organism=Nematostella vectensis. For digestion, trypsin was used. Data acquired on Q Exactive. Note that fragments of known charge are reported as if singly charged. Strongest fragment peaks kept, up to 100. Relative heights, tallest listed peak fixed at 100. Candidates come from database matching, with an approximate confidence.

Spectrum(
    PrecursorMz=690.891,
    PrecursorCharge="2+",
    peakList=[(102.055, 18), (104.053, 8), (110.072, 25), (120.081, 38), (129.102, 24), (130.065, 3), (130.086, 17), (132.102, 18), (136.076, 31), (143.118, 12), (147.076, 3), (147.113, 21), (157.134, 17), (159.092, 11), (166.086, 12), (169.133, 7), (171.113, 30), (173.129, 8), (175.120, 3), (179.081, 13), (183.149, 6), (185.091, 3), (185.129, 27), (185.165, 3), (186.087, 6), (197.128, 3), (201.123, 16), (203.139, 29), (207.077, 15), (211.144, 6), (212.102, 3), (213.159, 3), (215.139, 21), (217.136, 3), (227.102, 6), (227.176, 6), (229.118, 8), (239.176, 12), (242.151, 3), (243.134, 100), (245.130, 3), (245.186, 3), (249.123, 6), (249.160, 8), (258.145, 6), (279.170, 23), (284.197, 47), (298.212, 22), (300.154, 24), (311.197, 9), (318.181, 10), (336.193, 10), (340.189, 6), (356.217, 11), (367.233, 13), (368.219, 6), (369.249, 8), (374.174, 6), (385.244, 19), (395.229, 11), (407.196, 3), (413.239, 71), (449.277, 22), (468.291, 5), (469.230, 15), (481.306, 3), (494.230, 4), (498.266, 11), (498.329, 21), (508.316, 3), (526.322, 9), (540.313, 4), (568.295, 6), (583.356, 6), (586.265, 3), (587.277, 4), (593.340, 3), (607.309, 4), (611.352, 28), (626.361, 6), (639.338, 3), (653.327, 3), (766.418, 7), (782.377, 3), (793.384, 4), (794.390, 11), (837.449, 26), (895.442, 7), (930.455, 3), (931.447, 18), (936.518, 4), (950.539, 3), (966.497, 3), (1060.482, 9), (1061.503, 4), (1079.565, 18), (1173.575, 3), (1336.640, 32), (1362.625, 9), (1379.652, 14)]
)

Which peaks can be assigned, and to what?
| m/z | ion |
|---|---|
| 132.10 | y1 |
| 203.14 | y2 |
| 185.13 | b2 |
| 298.21 | b3 |
| 369.25 | b4 |
| 540.31 | b7 |
| 611.35 | b8 |
| 837.45 | b10 |
| 950.54 | b11 |
| 1079.57 | b12 |
| 284.20 | y3-18 |
| 413.24 | y4-18 |
| 526.32 | y5-18 |
| 593.34 | b8-18 |
| 157.13 | a2 |
| 583.36 | a8 |
| 186.09 | internal AGG |
| 242.15 | internal IAG |
| 300.15 | internal EVA |
| 340.19 | internal PEI |
| 469.23 | internal PEIE |
| 568.30 | internal PEIEV |
| 639.34 | internal PEIEVA |
| 102.06 | imm(E) |

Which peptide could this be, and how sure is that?
ALIAGGGAPEIEVAL
How sure: firm

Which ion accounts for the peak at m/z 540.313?
The peak at m/z 540.313 belongs to b7, i.e. the first 7 residues (ALIAGGG), charge 1+.

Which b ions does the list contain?
b2, b3, b4, b7, b8, b10, b11 and b12.